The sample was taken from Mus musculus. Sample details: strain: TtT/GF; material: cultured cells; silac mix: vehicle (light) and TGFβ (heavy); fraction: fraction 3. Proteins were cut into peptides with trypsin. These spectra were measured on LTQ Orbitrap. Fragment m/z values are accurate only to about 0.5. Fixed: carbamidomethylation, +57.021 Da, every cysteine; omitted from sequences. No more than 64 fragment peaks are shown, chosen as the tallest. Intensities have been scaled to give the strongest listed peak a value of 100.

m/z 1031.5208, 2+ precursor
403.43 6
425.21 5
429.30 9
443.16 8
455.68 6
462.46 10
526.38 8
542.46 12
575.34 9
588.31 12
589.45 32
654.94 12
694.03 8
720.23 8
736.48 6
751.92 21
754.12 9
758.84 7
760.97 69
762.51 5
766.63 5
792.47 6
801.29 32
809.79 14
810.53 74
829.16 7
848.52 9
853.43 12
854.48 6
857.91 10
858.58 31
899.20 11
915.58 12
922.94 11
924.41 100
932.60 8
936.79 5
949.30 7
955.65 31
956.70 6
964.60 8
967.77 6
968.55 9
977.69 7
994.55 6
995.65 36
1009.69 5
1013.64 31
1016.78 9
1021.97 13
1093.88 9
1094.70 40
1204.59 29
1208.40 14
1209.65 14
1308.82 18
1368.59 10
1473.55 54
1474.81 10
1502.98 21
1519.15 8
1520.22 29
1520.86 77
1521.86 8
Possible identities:
* VDIDVPDVDVHGPDWHLK[+6.0201] 0.99
Mass error: +0.4 ppm | Backbone bonds with an ion: 13 of 17 | Protein's organism: Mus musculus | Observed mass: 2061.027 Da | Residues whose order the peaks leave open: V1-D2, I3-D4, P6-D7, P13-D14
Matched peaks: 403.43: y3+, 425.21: b4-H2O+, 443.16: b4+, 542.46: b5+, 589.45: y4+, 654.94: y11++, 736.48: b7-H2O+, 760.97: y13++, 801.29: y6+, 810.53: y14++, 853.43: b8+, 854.48: b8+ 13C, 858.58: y7+, 899.20: b16++, 915.58: y16-H2O++, 924.41: y16++, 955.65: b17++, 968.55: b9+, 977.69: y8-H2O+, 995.65: y8+, 1094.70: y9+, 1204.59: b11+, 1209.65: y10+, 1308.82: y11+, 1473.55: b14+, 1520.86: y13+, 1521.86: y13+ 13C